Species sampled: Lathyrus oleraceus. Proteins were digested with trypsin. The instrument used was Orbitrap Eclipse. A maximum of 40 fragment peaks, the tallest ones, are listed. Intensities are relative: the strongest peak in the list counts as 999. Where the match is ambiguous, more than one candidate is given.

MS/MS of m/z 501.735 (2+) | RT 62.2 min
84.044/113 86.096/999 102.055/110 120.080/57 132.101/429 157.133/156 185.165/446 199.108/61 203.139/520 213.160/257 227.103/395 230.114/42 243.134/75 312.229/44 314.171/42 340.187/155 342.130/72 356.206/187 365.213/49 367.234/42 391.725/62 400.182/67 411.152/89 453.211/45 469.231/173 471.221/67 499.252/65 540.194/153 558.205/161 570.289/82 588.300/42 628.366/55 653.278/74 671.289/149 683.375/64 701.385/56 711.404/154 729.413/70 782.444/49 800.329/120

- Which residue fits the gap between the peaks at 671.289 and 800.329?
  Taking the difference yields 129.040, in agreement with glutamate (E), residue mass 129.043.

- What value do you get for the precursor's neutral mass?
  Applying (m/z − 1.00728) × 2 yields 1001.455 Da.

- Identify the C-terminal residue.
  Leucine or isoleucine [L/I].

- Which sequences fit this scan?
  ESDPEIEAI - 99%

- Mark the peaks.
  m/z 132.101: y1
m/z 203.139: y2
m/z 558.205: b5
m/z 671.289: b6
m/z 800.329: b7
m/z 314.171: y3-H2O
m/z 411.152: b4-H2O
m/z 540.194: b5-H2O
m/z 653.278: b6-H2O
m/z 102.055: a1
m/z 199.108: int PE-CO
m/z 227.103: int PE
m/z 243.134: int EI
m/z 340.187: int PEI
m/z 342.130: int DPE
m/z 469.231: int PEIE
m/z 84.044: imm(E-H2O)
m/z 86.096: imm(L/I)

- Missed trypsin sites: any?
  No missed sites.

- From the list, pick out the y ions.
  y1 and y2.

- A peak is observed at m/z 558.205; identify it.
  The ion observed at m/z 558.205 is b5. It represents the first 5 residues (ESDPE), charge 1+.

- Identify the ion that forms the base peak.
  Identity of m/z 86.096: imm(L/I) - the immonium ion of leucine or isoleucine.